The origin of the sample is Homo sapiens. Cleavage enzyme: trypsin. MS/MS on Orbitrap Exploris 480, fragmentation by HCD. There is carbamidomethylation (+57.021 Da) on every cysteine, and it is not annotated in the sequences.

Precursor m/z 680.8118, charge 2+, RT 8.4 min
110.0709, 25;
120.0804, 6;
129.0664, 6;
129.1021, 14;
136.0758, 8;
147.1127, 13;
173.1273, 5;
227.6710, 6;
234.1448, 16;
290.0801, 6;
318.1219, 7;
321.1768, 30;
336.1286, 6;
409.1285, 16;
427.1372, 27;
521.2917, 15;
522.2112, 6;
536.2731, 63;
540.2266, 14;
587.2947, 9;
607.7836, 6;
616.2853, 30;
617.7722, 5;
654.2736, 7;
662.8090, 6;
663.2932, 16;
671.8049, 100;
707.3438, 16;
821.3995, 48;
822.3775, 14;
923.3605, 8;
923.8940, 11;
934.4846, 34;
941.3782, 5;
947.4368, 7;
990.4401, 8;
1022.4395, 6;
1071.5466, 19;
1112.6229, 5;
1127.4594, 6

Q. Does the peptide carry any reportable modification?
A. Modifications to report: none.

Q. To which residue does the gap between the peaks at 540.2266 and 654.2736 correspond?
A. The gap amounts to 114.0470; the matching residue is asparagine (N) at residue mass 114.0429.

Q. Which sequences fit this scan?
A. ECHLNADTVSSK (99%)

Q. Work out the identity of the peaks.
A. 147.1127: y1, 234.1448: y2, 321.1768: y3, 521.2917: y5, 821.3995: y8, 934.4846: y9, 1071.5466: y10, 536.2731: y10++, 616.2853: y11++, 290.0801: b2, 427.1372: b3, 540.2266: b4, 654.2736: b5, 941.3782: b8, 129.1021: y1-H2O, 607.7836: y11-NH3++, 409.1285: b3-H2O, 522.2112: b4-H2O, 923.3605: b8-H2O, 1022.4395: b9-H2O, 671.8049: prec-H2O++, 110.0709: imm H

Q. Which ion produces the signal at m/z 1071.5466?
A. You are looking at y10 at m/z 1071.5466, which corresponds to the last 10 residues (HLNADTVSSK), charge 1+.

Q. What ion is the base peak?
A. The identity of the m/z 671.8049 peak is prec-H2O++: the whole peptide after loss of water.

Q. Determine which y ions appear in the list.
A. y1, y2, y3, y5, y8, y9, y10 and y11.

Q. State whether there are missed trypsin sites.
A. There are none.